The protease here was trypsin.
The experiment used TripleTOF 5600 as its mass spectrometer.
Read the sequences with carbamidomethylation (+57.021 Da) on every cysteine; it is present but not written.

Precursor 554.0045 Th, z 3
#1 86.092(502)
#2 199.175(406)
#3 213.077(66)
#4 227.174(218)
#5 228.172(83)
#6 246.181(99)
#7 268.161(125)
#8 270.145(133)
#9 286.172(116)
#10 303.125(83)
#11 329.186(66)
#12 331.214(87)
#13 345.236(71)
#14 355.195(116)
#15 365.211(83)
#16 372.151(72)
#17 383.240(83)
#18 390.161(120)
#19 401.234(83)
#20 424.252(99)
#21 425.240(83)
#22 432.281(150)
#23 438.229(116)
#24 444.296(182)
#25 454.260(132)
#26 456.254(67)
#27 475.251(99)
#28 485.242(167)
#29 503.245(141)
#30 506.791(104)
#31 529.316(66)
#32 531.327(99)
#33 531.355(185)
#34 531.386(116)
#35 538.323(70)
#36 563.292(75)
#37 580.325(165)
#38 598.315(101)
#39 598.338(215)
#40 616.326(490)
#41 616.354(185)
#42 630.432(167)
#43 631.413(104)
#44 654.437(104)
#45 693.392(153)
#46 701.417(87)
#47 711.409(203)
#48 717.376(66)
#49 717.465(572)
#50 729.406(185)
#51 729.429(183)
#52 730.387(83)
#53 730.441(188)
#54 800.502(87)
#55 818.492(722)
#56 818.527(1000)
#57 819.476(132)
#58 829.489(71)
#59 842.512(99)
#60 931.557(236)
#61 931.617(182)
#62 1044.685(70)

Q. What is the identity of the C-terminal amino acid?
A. Lysine (K).

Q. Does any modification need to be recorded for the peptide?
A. Negative.

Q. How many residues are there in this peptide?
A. Its length is 16 residues.

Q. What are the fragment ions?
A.
* 246.181 = y2
* 432.281 = y4
* 531.355 = y5
* 818.492 = y8
* 1044.685 = y10
* 227.174 = b2
* 401.234 = b4
* 616.326 = b6
* 729.406 = b7
* 842.512 = b8
* 228.172 = y2-H2O
* 800.502 = y8-H2O
* 598.315 = b6-H2O
* 711.409 = b7-H2O
* 701.417 = a7
* 390.161 = int. SSSQ

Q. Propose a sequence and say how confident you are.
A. LLSSSQIITSVVSVVK - 99%

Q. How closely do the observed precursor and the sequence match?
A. From the calculated m/z, 554.0012, an error of +5.9 ppm follows.

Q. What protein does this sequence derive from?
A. PMS1 protein homolog 1 (PMS1, P54277), residues 11 to 26.

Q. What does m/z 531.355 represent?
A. The ion observed at m/z 531.355 is y5. It represents the last 5 residues (VSVVK), charge 1+.

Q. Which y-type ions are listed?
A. y2, y4, y5, y8 and y10.